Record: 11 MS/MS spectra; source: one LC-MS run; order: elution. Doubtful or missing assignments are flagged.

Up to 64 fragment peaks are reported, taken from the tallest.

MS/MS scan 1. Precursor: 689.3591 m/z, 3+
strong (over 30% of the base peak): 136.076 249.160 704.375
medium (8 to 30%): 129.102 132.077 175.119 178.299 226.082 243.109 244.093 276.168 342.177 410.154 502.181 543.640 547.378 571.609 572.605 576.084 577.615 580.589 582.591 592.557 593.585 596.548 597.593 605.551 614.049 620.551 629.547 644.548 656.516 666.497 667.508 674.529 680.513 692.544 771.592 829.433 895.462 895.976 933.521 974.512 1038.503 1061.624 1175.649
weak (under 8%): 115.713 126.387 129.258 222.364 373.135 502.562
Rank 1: YIDQEELNKTKPIW(diox)TR (confidence 40%)
Fragment matches: Y immonium at 136.076; y1 at 175.119; a2 at 249.160; y2 at 276.168; int. DQE at 373.135; int. DQEE at 502.181; y5 at 704.375; y13-NH3++ at 829.433; y14++ at 895.462; y7 at 933.521; y8 at 1061.624; y9 at 1175.649

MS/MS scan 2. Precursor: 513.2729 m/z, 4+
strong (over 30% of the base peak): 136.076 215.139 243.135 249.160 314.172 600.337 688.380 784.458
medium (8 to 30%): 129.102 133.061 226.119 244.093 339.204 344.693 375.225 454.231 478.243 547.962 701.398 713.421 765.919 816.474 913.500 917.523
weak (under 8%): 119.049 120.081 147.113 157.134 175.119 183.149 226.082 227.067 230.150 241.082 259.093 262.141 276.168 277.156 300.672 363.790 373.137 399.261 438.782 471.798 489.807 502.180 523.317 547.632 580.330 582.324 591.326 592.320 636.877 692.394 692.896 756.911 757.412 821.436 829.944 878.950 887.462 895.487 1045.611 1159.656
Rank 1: YIDQEELNKTKPIW(ox)TR (confidence 90%)
Residues whose order the peaks leave open: Y1-I2
Fragment matches: Y immonium at 136.076; y1 at 175.119; int. EL-CO at 215.139; int. KT at 230.150; int. EE-H2O at 241.082; int. EL at 243.135; int. DQ at 244.093; a2 at 249.160; int. EE at 259.093; y2 at 276.168; b2 at 277.156; y5++ at 344.693; int. DQE at 373.137; y3 at 478.243; int. DQEE at 502.180; y8++ at 523.317; y9++ at 580.330; y4 at 591.326; y10++ at 636.877; y5 at 688.380; y11-H2O++ at 692.394; y11-H2O++ isotope at 692.896; y11++ at 701.398; y12-H2O++ at 756.911; y12-NH3++ at 757.412; y12++ at 765.919; y6 at 816.474; y13-NH3++ at 821.436; y13++ at 829.944; b14-H2O++ at 878.950; y14++ at 887.462; y7 at 917.523; y8 at 1045.611; y9 at 1159.656

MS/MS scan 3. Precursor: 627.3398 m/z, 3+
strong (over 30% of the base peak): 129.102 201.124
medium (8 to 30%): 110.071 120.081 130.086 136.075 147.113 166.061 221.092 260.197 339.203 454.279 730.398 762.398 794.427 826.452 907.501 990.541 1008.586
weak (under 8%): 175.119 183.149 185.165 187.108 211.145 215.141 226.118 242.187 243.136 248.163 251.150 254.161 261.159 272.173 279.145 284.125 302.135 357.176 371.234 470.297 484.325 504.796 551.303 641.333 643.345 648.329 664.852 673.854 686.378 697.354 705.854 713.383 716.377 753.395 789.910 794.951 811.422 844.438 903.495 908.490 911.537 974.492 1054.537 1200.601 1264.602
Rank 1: DIKLENLM(ox)LDKD(-h2o)GHIK (confidence 40%); alternatively DLKLENLM(ox)LDKD(-h2o)GHIK (confidence 40%); alternatively DIKLENLM(ox)LD(-h2o)KDGHIK (confidence 10%)
Fragment matches, assuming the first: H immonium at 110.071; y1-H2O at 129.102; y1-NH3 at 130.086; y1 at 147.113; a2 at 201.124; y2-H2O at 242.187; y2 at 260.197; b3-H2O at 339.203; int. LEN at 357.176; y4 at 454.279; b4 at 470.297; y14+++ at 551.303; y11++ at 641.333; y12-CH4SO++ at 673.854; y12++ at 705.854; b6 at 713.383; y13-CH4SO++ at 730.398; y13-H2O++ at 753.395; y13++ at 762.398; y8 at 907.501; y9-CH4SO at 990.541; y9 at 1054.537

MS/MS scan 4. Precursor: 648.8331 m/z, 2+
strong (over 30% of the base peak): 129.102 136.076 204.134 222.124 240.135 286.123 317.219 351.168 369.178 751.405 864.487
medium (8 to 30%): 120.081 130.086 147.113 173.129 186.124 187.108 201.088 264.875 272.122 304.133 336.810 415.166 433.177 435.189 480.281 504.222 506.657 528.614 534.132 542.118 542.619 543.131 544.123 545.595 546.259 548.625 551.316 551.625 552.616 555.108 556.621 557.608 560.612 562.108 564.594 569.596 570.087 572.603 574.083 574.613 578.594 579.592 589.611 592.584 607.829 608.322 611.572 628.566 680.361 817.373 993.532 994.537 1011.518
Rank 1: (fo)-M(ox)KEIAEAYLGK (confidence 65%); alternatively M(ox)K(fo)EIAEAYLGK (confidence 25%)
The peaks do not settle the modification site.
Protein match: Heat shock cognate 71 kDa protein (HSPA8, P11142)
Location: 127-137
Organism: Homo sapiens
Fragment matches, assuming the first: y1-H2O at 129.102; y1-NH3 at 130.086; Y immonium at 136.076; y1 at 147.113; y2-H2O at 186.124; y2-NH3 at 187.108; y2 at 204.134; b2-CH4SO at 240.135; int. AEA at 272.122; b2-H2O at 286.123; b2 at 304.133; y3 at 317.219; b3-CH4SO at 369.178; b3-H2O at 415.166; b3 at 433.177; int. AEAY at 435.189; y4 at 480.281; b4 at 546.259; y5 at 551.316; y6 at 680.361; y7 at 751.405; b7 at 817.373; y8 at 864.487; y9 at 993.532

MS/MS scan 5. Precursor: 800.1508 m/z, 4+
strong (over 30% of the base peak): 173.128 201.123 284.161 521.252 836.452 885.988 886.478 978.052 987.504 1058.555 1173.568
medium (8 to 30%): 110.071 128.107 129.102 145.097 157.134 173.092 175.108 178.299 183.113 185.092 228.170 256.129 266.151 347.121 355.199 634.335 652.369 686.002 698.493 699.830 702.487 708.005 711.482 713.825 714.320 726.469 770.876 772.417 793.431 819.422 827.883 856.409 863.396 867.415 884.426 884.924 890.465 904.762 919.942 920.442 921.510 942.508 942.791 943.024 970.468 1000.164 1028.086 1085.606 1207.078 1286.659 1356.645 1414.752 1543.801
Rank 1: VTTALGGSVLTGRTM(ox)H(ox)C(cam)HLDAPANAISVC(cam)R (confidence 20%); alternatively VTTALGGSVLTGRTM(ox)HC(cam)H(ox)LDAPANAISVC(cam)R (confidence 20%)
The peaks do not settle the modification site.
Fragment matches, assuming the first: H immonium at 110.071; a2 at 173.128; b2-H2O at 183.113; b2 at 201.123; b3-H2O at 284.161; b4-H2O at 355.199; y4 at 521.252; y5 at 634.335; y18+++ at 714.320; y7 at 819.422; y8 at 890.465; y25+++ at 904.762; y9-NH3 at 970.468; y9 at 987.504; y10 at 1058.555; y11 at 1173.568; y12 at 1286.659; y25++ at 1356.645

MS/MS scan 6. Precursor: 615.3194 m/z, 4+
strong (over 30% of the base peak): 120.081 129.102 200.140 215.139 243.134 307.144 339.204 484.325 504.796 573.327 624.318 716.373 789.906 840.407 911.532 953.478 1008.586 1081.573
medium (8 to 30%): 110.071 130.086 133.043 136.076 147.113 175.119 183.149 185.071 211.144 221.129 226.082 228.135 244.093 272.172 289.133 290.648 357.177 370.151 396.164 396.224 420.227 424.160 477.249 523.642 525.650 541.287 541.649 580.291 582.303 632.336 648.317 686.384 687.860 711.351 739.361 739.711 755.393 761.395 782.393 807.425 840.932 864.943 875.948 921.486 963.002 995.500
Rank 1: LENLM(ox)LDKD(-h2o)GHIKITDFGLC(cam)K (confidence 65%); alternatively LENLM(ox)LD(-h2o)KDGHIKITDFGLC(cam)K (confidence 15%)
The peaks do not settle the modification site.
Fragment matches, assuming the first: H immonium at 110.071; F immonium at 120.081; y1-H2O at 129.102; y1-NH3 at 130.086; C(cam) immonium at 133.043; y1 at 147.113; a2 at 215.139; b2 at 243.134; y2-H2O at 289.133; y2 at 307.144; b3 at 357.177; y3 at 420.227; y4 at 477.249; y9++ at 541.287; y5 at 624.318; y20+++ at 782.393; y14++ at 807.425; y15++ at 864.943; y16++ at 921.486; y8 at 953.478; y9 at 1081.573

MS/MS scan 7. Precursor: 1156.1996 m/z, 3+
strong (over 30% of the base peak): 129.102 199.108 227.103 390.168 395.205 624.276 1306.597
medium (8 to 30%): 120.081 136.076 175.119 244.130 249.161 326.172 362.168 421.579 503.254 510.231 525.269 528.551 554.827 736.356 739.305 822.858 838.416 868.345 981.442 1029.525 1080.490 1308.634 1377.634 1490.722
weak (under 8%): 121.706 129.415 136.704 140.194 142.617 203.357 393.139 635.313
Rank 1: EGITDAATMKTFC(cam)GTPEYLAPEVLEDNDYGR via the M+3 peak (confidence 90%)
Protein match: RAC-gamma serine/threonine-protein kinase (AKT3, Q9Y243)
Location: 295-325
Organism: Homo sapiens
Residues whose order the peaks leave open: E1-Y18, P21-E22, Y29-G30
Fragment matches: F immonium at 120.081; Y immonium at 136.076; y1 at 175.119; int. TP at 199.108; int. PE at 227.103; int. AAT at 244.130; int. PEV at 326.172; int. PEY at 390.168; int. NDY at 393.139; y3 at 395.205; int. PEYL at 503.254; y4 at 510.231; y5 at 624.276; y6 at 739.305; y7 at 868.345; y8 at 981.442; y9 at 1080.490; y11 at 1306.597; y12 at 1377.634; y13 at 1490.722

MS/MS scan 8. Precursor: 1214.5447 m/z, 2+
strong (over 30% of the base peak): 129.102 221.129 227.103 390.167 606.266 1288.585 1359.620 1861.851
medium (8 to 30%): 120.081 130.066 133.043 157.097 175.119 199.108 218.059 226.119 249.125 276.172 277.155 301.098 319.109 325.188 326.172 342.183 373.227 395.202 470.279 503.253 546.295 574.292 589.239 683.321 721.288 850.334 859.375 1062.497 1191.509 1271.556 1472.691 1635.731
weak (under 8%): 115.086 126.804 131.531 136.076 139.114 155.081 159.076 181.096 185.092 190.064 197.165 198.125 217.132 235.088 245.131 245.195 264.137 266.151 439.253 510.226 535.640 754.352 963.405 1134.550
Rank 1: TFC(cam)GTPEYLAPEVLEDND(-h2o)YGR (confidence 80%)
Fragment matches: F immonium at 120.081; C(cam) immonium at 133.043; Y immonium at 136.076; int. GT at 159.076; y1 at 175.119; int. TP-H2O at 181.096; int. C(cam)G-CO at 190.064; int. TP at 199.108; int. C(cam)G at 218.059; a2 at 221.129; int. PE at 227.103; b2 at 249.125; int. YL at 277.155; int. C(cam)GT-H2O at 301.098; int. C(cam)GT at 319.109; int. PEV at 326.172; int. PEY at 390.167; y3 at 395.202; int. PEVL at 439.253; int. PEYL at 503.253; int. PEYLA at 574.292; y5-NH3 at 589.239; y5 at 606.266; int. PEVLED at 683.321; y6 at 721.288; y7 at 850.334; y8 at 963.405; y9 at 1062.497; y10 at 1191.509; y11-NH3 at 1271.556; y11 at 1288.585; y12 at 1359.620; y13 at 1472.691; y16 at 1861.851

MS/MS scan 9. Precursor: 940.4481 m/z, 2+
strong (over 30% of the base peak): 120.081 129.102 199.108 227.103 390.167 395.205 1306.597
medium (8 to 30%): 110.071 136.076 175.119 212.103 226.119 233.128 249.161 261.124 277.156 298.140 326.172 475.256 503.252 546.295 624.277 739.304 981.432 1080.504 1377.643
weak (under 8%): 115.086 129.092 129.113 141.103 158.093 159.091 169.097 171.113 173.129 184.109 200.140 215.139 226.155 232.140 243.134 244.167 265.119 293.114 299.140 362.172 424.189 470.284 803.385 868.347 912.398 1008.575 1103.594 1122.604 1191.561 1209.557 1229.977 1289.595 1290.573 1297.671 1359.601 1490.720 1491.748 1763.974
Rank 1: PEYLAPEVLEDNDYGR (confidence 99%)
Residues whose order the peaks leave open: P1-E2, P6-E7, N12-D13
Fragment matches: R immonium at 129.113; Y immonium at 136.076; int. AP-CO at 141.103; y1-NH3 at 158.093; int. AP at 169.097; y1 at 175.119; a2 at 199.108; int. LE-CO at 215.139; b2 at 227.103; y2 at 232.140; int. LE at 243.134; int. YL-CO at 249.161; int. EY-CO at 265.119; int. YL at 277.156; int. EY at 293.114; int. APE at 298.140; int. PEV at 326.172; a3 at 362.172; b3 at 390.167; y3 at 395.205; a4 at 475.256; b4 at 503.252; y5 at 624.277; y6 at 739.304; y7 at 868.347; y8 at 981.432; y9 at 1080.504; y11 at 1306.597; y12 at 1377.643; y13 at 1490.720

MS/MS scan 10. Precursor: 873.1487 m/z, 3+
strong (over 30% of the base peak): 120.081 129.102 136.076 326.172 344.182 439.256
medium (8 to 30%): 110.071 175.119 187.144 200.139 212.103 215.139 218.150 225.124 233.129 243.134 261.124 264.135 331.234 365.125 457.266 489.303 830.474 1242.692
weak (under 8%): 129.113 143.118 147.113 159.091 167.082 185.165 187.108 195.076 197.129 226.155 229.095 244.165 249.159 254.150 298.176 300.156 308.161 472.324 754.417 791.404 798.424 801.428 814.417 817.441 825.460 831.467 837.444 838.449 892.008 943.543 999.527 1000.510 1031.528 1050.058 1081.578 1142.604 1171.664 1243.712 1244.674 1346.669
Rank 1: (fo)-TLTIVDTGIGM(ox)TKADLINNLGTIAK (confidence 45%); alternatively (fo)-TLTLVDTGIGM(ox)TKADLINNLGTIAK (confidence 45%)
The I/L forms fit the peaks equally well.
Fragment matches, assuming the first: y1-H2O at 129.102; y1 at 147.113; y2-H2O at 200.139; a2 at 215.139; y2 at 218.150; b2-H2O at 225.124; int. NN at 229.095; b2 at 243.134; int. ADL at 300.156; b3-H2O at 326.172; y3 at 331.234; b3 at 344.182; b4-H2O at 439.256; b4 at 457.266; y5 at 489.303; y15-NH3++ at 801.428; y8 at 830.474; y16++ at 838.449; y9 at 943.543; b10 at 999.527; y11 at 1171.664; y12 at 1242.692; y24++ at 1244.674

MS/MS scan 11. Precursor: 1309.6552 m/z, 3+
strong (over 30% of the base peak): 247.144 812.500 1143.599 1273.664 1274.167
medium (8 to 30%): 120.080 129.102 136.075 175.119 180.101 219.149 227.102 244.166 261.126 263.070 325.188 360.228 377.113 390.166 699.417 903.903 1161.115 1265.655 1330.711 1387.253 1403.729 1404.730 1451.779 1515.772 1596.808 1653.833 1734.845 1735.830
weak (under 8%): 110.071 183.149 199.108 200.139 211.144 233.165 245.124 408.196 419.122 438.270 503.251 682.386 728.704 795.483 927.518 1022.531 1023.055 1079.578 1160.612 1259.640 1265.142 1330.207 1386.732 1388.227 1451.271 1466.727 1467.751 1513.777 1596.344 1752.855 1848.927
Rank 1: VFIM(ox)DNC(cam)EELIPEYLNFIRGVVDSEDLPLNISR via the M+1 peak (confidence 85%)
Protein match: Heat shock protein HSP 90-alpha (HSP90AA1, P07900)
Location: 368-400
Organism: Homo sapiens
Residues whose order the peaks leave open: V1-F2, M4-C7, P12-E13, Y14-L15, N16-R19, G20-D23, S24-E25, P28-S32
Fragment matches: F immonium at 120.080; Y immonium at 136.075; y1 at 175.119; int. IP-CO at 183.149; int. PE-CO at 199.108; int. IP at 211.144; a2 at 219.149; int. PE at 227.102; y2-NH3 at 245.124; b2 at 247.144; int. IM(ox) at 261.126; int. M(ox)D at 263.070; int. PLN at 325.188; b3 at 360.228; int. M(ox)DN at 377.113; int. PEY at 390.166; int. FIM(ox) at 408.196; int. C(cam)EE at 419.122; int. LPLN at 438.270; int. IPEY at 503.251; y6-NH3 at 682.386; y6 at 699.417; y7-NH3 at 795.483; y7 at 812.500; y8 at 927.518; y18++ at 1022.531; y10 at 1143.599; y20++ at 1160.612; y20++ isotope at 1161.115; y22-NH3++ at 1265.142; y22++ at 1273.664; y22++ isotope at 1274.167; y23++ at 1330.207; y23++ isotope at 1330.711; y24++ at 1386.732; y25++ at 1451.271; y25++ isotope at 1451.779; y14 at 1513.777; y26++ at 1515.772

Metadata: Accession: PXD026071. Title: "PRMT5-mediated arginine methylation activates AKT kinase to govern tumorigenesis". Derived from Homo sapiens. HA-AKT1 immunoprecipitated from transfected HEK293T cells, SDS-PAGE band excised, trypsin digested; EASY nLC 1200, C18 50 cm column, 180 min gradient; Orbitrap Fusion Lumos DDA with HCD; MaxQuant search. Sample details: strain: HEK293T; material: cells; genotype: HA-AKT1 overexpression; time: 48 h post transfection; extract: HA immunoprecipitation, AKT1 gel band. Peptides were produced with trypsin as the protease. Fragmentation by HCD; spectra measured on Orbitrap Fusion Lumos.